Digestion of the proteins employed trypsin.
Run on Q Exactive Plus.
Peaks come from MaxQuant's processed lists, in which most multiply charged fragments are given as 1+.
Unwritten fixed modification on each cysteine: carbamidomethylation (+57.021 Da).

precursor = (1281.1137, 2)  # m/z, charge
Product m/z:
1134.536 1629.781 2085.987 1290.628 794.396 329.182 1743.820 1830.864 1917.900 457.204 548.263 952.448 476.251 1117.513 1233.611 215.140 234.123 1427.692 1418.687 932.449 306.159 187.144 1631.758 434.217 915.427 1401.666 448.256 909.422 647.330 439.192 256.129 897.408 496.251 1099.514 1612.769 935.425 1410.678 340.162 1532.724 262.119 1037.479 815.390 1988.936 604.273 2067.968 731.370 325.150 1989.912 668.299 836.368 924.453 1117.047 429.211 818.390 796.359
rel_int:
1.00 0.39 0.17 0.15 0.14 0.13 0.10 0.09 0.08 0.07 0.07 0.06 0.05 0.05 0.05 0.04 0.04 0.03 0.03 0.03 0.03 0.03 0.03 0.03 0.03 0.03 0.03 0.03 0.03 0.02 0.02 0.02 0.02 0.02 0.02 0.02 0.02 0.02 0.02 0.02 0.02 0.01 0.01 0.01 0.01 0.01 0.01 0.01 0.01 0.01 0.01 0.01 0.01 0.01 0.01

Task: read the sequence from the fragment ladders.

For the precursor at m/z 1281.1137 in charge state 2+, the neutral mass is 2560.213 Da.

The y series is read from the C-terminus and starts from water plus a proton (19.018):
y2 306.159: +287.141 = possibly M + R, or T + W
y3 434.217: +128.058 = Q
y4 548.263: +114.046 = N
y5 647.330: +99.067 = V
y6 794.396: +147.066 = F
y7 909.422: +115.026 = D
y8 1037.479: +128.057 = Q
y9 1134.536: +97.057 = P
y10 1233.611: +99.075 = V
y11 1290.628: +57.017 = G
y12 1418.687: +128.059 = Q
y13 1532.724: +114.037 = N
y14 1629.781: +97.057 = P
y15 1743.820: +114.039 = N
y16 1830.864: +87.044 = S
y17 1917.900: +87.036 = S
y18 1988.936: +71.036 = A
y19 2085.987: +97.051 = P
Mass difference, last y ion to MH+: 475.23 = a stretch that the mass alone does not identify

The b ladder begins at 1.007 (a proton) and is read from the N-terminus:
b2 215.140: +214.133 = possibly L/I + T
b3 329.182: +114.042 = N
b4 476.251: +147.069 = F
b ion 731.370: +255.119 = a stretch that the mass alone does not identify
b ion 932.449: +201.079 = possibly N + S
b ion 1427.692: +495.243 = a stretch that the mass alone does not identify

Together the steps give <gap 214.133>NFPASSNPNQGVPQDFVNQ<gap 287.141>, with each open stretch written as its mass.

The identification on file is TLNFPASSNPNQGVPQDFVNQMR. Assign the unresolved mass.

The gap of 214.133 is TL, calculated 214.132.
The gap of 287.141 is MR, calculated 287.142.
The whole peptide comes to 2560.213 Da, against 2560.213 measured.

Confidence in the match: high
Annotation: 187.144 = a2, 215.140 = b2, 234.123 = NF-CO internal, 256.129 = PAS internal, 262.119 = NF internal, 306.159 = y2, 329.182 = b3, 340.162 = PNQ internal, 434.217 = y3, 448.256 = a4, 457.204 = PASSN internal, 476.251 = b4, 496.251 = PNQGV internal, 548.263 = y4, 647.330 = y5, 731.370 = b7, 794.396 = y6, 815.390 = y14^2+, 909.422 = y7, 915.427 = b9-NH3, 932.449 = b9, 1037.479 = y8, 1117.513 = y9-NH3, 1134.536 = y9, 1233.611 = y10, 1290.628 = y11, 1401.666 = y12-NH3, 1410.678 = b14-NH3, 1418.687 = y12, 1427.692 = b14, 1532.724 = y13, 1612.769 = y14-NH3, 1629.781 = y14, 1743.820 = y15, 1830.864 = y16, 1917.900 = y17, 1988.936 = y18, 2067.968 = y19-H2O, 2085.987 = y19